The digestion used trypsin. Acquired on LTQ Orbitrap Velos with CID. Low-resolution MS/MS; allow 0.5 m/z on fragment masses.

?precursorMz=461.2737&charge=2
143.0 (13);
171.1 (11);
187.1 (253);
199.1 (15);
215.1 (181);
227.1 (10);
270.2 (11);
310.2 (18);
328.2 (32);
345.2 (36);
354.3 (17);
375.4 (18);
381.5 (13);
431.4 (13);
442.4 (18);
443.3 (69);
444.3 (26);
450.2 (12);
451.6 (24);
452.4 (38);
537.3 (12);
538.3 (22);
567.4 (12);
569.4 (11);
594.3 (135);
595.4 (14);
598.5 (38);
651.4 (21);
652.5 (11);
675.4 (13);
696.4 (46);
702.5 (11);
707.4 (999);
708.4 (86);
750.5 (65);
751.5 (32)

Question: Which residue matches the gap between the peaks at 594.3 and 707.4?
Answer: That is a gap of 113.1, so it matches leucine or isoleucine (L/I) (residue mass 113.1).

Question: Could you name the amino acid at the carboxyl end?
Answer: K, that is, lysine.

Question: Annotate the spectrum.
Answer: {"187.1": "a2", "215.1": "b2", "328.2": "b3", "452.4": "prec-H2O++", "594.3": "y5", "707.4": "y6", "708.4": "y6 isotope"}

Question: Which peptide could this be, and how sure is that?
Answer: TILGNIYK
Confidence in the match: 95%